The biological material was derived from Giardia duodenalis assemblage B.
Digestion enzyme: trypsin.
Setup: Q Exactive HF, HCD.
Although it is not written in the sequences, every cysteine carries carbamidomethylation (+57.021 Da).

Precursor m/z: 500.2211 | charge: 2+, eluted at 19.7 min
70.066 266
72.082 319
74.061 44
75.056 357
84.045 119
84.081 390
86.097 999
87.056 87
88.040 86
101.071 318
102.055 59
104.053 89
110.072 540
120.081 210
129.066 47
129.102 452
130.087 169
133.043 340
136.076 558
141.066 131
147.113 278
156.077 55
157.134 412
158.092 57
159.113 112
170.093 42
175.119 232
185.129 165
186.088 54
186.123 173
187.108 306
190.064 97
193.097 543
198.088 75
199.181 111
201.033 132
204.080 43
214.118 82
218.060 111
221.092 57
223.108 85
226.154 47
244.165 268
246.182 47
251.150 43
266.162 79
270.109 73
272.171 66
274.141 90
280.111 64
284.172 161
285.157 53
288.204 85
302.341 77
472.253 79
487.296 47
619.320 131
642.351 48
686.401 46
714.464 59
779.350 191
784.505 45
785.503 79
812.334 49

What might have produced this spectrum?
GYCFNNPK (high, 99%)

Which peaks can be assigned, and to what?
imm(P): 70.066
imm(K-NH3): 84.081
imm(N): 87.056
imm(F): 120.081
y1-H2O: 129.102
y1-NH3: 130.087
imm(C(cam)): 133.043
imm(Y): 136.076
y1: 147.113
a2: 193.097
b2: 221.092
y2-H2O: 226.154
y2: 244.165
y4: 472.253
y5: 619.320
y6: 779.350